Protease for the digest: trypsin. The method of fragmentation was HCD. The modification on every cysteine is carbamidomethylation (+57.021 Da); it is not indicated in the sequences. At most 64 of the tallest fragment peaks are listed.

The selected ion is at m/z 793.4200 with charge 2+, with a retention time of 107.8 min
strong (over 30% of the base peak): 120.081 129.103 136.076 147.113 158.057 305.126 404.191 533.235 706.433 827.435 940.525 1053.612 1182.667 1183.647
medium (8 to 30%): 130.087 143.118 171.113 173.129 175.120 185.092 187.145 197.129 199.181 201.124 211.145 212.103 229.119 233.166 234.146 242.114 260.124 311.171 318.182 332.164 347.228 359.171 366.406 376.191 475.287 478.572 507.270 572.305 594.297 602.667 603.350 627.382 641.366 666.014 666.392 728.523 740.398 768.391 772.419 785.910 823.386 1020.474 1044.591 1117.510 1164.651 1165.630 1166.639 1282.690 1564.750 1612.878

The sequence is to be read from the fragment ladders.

Precursor neutral mass is 1584.825 Da (m/z 793.4200, charge state 2+).

y series, read from the C-terminus, beginning at water plus a proton (19.018):
y1 147.113: +128.095 = K
y2 234.146: +87.033 = S
y3 347.228: +113.082 = L/I
y4 475.287: +128.059 = Q
y5 603.350: +128.063 = Q
y6 740.398: +137.048 = H
y7 827.435: +87.037 = S
y8 940.525: +113.090 = L/I
y9 1053.612: +113.087 = L/I
y10 1182.667: +129.055 = E
From the final y ion to the full peptide (MH+): 403.17 = a stretch that the mass alone does not identify

For the b series, read from the N-terminus and start from a proton (1.007):
b1 158.057: +157.050 = N with the terminal +43.01
b2 305.126: +147.069 = F
b3 404.191: +99.065 = V
b4 533.235: +129.044 = E

Matched to (carb)-NFVELISHQQLSK, 1584.826 Da calc. Caveat: nothing in these steps tells L from I.

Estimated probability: 99%
Fragment matches:
y(1)	147.113
y(2)	234.146
y(3)	347.228
y(4)	475.287
y(5)	603.350
y(6)	740.398
y(7)	827.435
y(8)	940.525
y(9)	1053.612
y(10)	1182.667
y(11)^2	641.366
b(1)	158.057
b(2)	305.126
b(3)	404.191
b(4)	533.235
y(1)-H2O	129.103
y(1)-NH3	130.087
y(10)-H2O	1164.651
y(10)-NH3	1165.630
a(3)	376.191
int. IS-CO	173.129
int. IS	201.124
int. VE	229.119
int. HQQL	507.270
immonium F	120.081
y(10)-NH3 iso1	1166.639